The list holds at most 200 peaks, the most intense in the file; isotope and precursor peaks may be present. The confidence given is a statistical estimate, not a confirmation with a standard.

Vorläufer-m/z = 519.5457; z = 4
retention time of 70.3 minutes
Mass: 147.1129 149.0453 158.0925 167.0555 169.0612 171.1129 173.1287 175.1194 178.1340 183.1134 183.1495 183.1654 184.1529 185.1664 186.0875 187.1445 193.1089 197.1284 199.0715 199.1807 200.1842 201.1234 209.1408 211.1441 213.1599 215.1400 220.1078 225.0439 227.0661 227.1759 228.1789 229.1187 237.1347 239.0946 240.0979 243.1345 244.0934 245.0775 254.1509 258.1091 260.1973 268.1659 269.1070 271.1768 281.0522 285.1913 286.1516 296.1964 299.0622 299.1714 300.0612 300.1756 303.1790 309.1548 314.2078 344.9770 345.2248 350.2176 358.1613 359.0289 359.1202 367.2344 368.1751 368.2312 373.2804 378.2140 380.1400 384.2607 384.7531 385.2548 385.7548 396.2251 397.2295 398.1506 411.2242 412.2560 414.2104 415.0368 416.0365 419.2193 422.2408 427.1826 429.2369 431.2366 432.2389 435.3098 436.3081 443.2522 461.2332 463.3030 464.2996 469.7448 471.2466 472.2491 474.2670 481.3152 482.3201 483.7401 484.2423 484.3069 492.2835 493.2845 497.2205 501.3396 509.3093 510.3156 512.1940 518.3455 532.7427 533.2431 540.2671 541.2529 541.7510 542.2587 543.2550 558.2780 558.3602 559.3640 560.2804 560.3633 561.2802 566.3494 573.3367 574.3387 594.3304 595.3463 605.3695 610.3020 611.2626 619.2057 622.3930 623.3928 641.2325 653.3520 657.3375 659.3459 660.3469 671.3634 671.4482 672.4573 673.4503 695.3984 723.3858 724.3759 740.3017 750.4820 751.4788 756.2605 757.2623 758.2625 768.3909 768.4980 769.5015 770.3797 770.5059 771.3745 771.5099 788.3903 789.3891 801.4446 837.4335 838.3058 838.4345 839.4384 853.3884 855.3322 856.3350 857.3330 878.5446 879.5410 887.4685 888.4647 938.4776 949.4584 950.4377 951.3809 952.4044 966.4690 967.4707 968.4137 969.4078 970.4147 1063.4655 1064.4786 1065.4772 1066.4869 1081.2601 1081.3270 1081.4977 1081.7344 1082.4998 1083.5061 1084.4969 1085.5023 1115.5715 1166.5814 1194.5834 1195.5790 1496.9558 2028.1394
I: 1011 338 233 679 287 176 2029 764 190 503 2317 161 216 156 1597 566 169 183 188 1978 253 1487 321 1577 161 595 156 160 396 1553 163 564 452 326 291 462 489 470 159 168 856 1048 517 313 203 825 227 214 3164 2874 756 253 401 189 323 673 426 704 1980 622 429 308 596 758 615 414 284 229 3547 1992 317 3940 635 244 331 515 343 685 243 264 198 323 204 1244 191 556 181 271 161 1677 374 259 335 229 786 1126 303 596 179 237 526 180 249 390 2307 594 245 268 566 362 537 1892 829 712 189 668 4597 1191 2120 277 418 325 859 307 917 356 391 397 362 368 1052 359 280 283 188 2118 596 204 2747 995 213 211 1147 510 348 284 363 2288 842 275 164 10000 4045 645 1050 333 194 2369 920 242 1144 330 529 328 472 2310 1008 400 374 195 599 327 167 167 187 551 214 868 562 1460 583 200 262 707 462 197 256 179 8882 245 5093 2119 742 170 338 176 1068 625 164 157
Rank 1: ILVHMENEDILPLGQILK [very strong, 99%]
PTMs: none
Molecular formula: C94H159N23O27S
Calculated monoisotopic mass: 2074.1496 Da
Precursor error: +1.9 ppm
Bonds covered: 14 of 17
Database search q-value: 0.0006
Precursor neutral mass: 2074.154 Da
Interpreted peaks: 147.11: y1; 158.09: int. GQ-CO; 171.11: int. LG; 183.15: int. LP-CO; 184.15: int. LP-CO isotope; 185.17: int. LV-CO; 186.09: int. GQ; 187.14: y3^2+; 199.18: a2; 200.18: a2 isotope; 201.12: int. DI-CO; 209.14: int. VH-CO; 211.14: int. LP; 213.16: int. LV; 227.07: int. ED-H2O; 227.18: b2; 228.18: b2 isotope; 229.12: int. DI; 237.13: int. VH; 244.09: int. EN; 245.08: int. ED; 260.20: y2; 268.17: int. PLG; 269.11: int. HM; 299.17: int. LGQ; 300.18: int. LGQ isotope; 350.22: int. LVH; 358.16: int. EDI; 359.12: int. NED; 368.18: int. VHM; 373.28: y3; 380.14: int. HME-H2O; 384.75: y7^2+; 385.25: y7^2+ isotope; 385.75: y7^2+ 2nd isotope; 396.23: int. PLGQ; 397.23: int. PLGQ isotope; 398.15: int. HME; 412.26: int. LGQI; 419.22: b7^2+; 435.31: a4; 463.30: b4; 471.25: int. EDIL; 483.74: b8^2+; 484.24: b8^2+ isotope; 497.22: int. VHME; 501.34: y4; 509.31: int. PLGQI; 510.32: int. PLGQI isotope; 512.19: int. HMEN; 532.74: b9-NH3^2+; 533.24: b9-NH3^2+ isotope; 541.25: b9^2+; 541.75: b9^2+ isotope; 558.36: y5; 559.36: y5 isotope; 560.36: y5 2nd isotope; 622.39: int. PLGQIL; 623.39: int. PLGQIL isotope; 671.45: y6; 672.46: y6 isotope; 723.39: b6; 751.48: y7-NH3; 768.50: y7; 769.50: y7 isotope; 770.51: y7 2nd isotope; 771.51: y7 3rd isotope; 837.43: b7; 838.43: b7 isotope; 839.44: b7 2nd isotope; 938.48: a8; 966.47: b8; 967.47: b8 isotope; 1064.48: b9-NH3; 1065.48: b9-NH3 isotope; 1066.49: b9-NH3 2nd isotope; 1081.50: b9; 1082.50: b9 isotope; 1083.51: b9 2nd isotope; 1166.58: a10; 1194.58: b10; 1195.58: b10 isotope

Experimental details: The proteins were cleaved with trypsin. Tandem mass spectra were obtained by HCD.